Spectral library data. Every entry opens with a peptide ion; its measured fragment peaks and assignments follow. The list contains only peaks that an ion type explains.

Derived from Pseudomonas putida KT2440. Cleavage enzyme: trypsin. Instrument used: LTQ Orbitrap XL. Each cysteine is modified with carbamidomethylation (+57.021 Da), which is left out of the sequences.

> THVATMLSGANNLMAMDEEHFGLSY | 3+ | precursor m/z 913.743
239.113:78.1 b2,
269.113:72.2 y2,
338.183:48.6 b3,
409.218:6.9 b4,
590.774:25.1 b12-NH3²⁺,
599.285:72.5 b12²⁺,
641.310:25.4 b6,
655.831:73.3 b13²⁺,
723.346:24.0 y6,
754.386:44.5 b7,
841.420:7.4 b8,
969.483:16.8 b10,
1096.461:33.7 y9,
1197.565:24.4 b12,
1227.501:53.3 y10,
1298.534:100.0 y11,
1429.586:77.9 y12
Estimated probability: 0.99